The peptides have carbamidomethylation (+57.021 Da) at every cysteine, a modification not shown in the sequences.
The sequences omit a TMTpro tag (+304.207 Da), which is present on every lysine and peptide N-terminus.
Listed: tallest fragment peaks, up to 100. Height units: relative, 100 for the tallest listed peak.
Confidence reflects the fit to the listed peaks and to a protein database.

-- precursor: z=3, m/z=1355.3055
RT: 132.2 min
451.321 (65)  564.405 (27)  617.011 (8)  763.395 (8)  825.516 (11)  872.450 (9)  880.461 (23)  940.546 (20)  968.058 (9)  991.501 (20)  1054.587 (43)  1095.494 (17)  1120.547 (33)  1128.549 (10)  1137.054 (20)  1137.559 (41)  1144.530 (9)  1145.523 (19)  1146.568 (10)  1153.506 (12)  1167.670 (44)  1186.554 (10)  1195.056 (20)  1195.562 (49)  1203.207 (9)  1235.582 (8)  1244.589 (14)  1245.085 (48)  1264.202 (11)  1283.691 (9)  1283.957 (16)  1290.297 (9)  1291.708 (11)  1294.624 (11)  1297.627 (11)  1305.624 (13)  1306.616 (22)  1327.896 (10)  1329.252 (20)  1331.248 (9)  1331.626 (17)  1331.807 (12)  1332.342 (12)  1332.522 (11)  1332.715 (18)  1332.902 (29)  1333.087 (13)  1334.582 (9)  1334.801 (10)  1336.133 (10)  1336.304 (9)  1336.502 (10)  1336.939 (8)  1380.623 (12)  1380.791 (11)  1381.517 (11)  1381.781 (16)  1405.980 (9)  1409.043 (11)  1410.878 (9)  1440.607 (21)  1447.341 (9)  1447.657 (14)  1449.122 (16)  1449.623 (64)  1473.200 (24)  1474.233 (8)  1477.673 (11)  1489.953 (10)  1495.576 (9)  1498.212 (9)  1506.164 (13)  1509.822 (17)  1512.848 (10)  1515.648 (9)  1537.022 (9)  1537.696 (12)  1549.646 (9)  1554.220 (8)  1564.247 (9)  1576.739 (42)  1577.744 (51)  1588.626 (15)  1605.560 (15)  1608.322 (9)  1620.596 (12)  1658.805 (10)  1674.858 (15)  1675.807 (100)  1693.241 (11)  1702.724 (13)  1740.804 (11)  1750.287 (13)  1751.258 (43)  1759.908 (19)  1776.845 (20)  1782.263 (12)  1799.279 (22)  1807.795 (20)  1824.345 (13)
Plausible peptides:
1. NETNDLENENVVTS(ph)M(ox)DVSYENVLNDNFIK, 0.60
2. NETNDLENENVVTSM(ox)DVS(ph)YENVLNDNFIK, 0.20
3. NETNDLENENVVTSM(ox)DVSY(ph)ENVLNDNFIK, 0.15
Positional isomers that this scan does not fully resolve.
From protein: GRIP and coiled-coil domain-containing protein (PF3D7_0305200, O97237)
Protein positions: 155-183
Measured neutral mass: 4062.895 Da
What each peak is (first sequence):
451.321 → y1+
564.405 → y2+
763.395 → b4+
825.516 → y4+
880.461 → y12++
940.546 → y5+
991.501 → b6+
1054.587 → y6+
1120.547 → b7+
1144.530 → y16++
1167.670 → y7+
1186.554 → y17-NH3++
1195.056 → y17++
1195.562 → y17++ iso1
1235.582 → y18-H2O++
1244.589 → y18++
1380.791 → y9+
1477.673 → b10+
1509.822 → y10+
1576.739 → b11+
1577.744 → b11+ iso1
1658.805 → b12-NH3+
1675.807 → b12+
1750.287 → y27-NH3++
1759.908 → y12+
1776.845 → b13+

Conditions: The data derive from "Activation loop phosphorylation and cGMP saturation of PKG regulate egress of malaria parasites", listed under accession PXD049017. Sample from Plasmodium falciparum 3D7. Digestion of the proteins employed trypsin. MS/MS on Orbitrap Eclipse, fragmentation by CID.